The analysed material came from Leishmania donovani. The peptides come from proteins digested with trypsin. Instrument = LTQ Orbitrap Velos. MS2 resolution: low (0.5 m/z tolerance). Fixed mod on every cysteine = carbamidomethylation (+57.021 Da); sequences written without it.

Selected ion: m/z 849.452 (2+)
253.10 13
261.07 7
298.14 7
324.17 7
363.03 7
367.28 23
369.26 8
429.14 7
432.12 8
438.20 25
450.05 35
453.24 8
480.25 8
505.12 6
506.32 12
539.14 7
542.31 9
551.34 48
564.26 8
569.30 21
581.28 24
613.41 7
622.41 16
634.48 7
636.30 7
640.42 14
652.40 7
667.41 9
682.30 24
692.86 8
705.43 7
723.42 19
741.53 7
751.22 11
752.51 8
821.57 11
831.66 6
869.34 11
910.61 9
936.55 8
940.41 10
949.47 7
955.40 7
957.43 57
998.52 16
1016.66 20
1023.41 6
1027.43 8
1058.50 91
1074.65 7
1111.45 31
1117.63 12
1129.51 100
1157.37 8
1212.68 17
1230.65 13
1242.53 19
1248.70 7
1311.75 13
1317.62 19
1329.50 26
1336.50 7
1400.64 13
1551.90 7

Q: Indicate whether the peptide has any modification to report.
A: No, nothing to report.

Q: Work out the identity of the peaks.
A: [(363.03, "y(3)"), (450.05, "y(4)"), (581.28, "y(5)"), (682.30, "y(6)"), (957.43, "y(8)"), (1058.50, "y(9)"), (1129.51, "y(10)"), (1242.53, "y(11)"), (1329.50, "y(12)"), (1400.64, "y(13)"), (298.14, "b(3)"), (369.26, "b(4)"), (569.30, "b(6)"), (640.42, "b(7)"), (741.53, "b(8)"), (1016.66, "b(10)"), (1117.63, "b(11)"), (1248.70, "b(12)"), (1551.90, "b(15)"), (432.12, "y(4)-H2O"), (564.26, "y(5)-NH3"), (940.41, "y(8)-NH3"), (1111.45, "y(10)-H2O"), (438.20, "b(5)-H2O"), (551.34, "b(6)-H2O"), (622.41, "b(7)-H2O"), (723.42, "b(8)-H2O"), (998.52, "b(10)-H2O"), (1230.65, "b(12)-H2O"), (1317.62, "b(13)-H2O")]

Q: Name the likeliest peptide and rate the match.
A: LALASLATQFTMSSEK (confident, 99%)

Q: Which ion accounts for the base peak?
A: Assignment for m/z 1129.51: y(10), i.e. the last 10 residues (ATQFTMSSEK), charge 1+.